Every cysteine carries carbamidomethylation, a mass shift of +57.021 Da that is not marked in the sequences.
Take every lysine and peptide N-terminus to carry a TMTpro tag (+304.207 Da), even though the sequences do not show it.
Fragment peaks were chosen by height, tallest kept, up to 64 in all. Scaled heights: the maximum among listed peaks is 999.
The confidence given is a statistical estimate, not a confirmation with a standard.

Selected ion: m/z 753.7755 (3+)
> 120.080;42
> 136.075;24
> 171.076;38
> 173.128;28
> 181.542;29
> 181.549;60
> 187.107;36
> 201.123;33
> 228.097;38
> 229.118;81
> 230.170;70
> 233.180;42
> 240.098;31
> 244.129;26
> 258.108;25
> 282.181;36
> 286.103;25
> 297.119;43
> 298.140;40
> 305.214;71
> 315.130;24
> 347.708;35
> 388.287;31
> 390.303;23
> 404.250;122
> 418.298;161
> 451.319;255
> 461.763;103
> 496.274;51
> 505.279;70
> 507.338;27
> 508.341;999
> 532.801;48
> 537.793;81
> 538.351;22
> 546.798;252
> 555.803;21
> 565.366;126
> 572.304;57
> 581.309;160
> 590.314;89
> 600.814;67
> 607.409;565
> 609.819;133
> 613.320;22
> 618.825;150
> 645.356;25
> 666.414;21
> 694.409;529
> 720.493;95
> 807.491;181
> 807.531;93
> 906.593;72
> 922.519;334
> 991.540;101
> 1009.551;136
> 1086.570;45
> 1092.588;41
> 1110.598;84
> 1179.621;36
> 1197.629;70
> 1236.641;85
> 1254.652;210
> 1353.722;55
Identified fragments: 120.080: F immonium, 173.128: int. SL-CO, 187.107: int. VS, 201.123: int. SL, 229.118: int. ID, 244.129: int. SGV, 305.214: intact tag, 390.303: a1, 418.298: b1, 451.319: y1, 508.341: y2, 565.366: b2, 607.409: y3, 666.414: a3, 694.409: b3, 720.493: y4, 807.491: b4, 807.531: y5, 906.593: y6, 922.519: b5, 991.540: b6-H2O, 1009.551: b6, 1092.588: b7-H2O, 1110.598: b7, 1179.621: b8-H2O, 1197.629: b8, 1236.641: b9-H2O, 1254.652: b9, 1353.722: b10
Top candidate: LFEIDSTSGVVSLVGK
How sure: confident, 99%
Modified residues: only the fixed ones | Error: +1.2 ppm | Matched intensity: 68% | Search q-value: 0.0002 | From protein: Protocadherin 7 (Pcdh7, A0A0A6YY83) | Location: 791-806 | Protein's organism: Mus musculus | Measured neutral mass: 2258.305 Da | Order taken from the database: none

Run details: Taxon: Mus musculus. Recorded for this sample: material: cerebellum; tmt mix: wild type and Fmr1 knockout. The enzyme used for digestion was trypsin. Instrument used: Orbitrap Eclipse. Fragmentation used: HCD.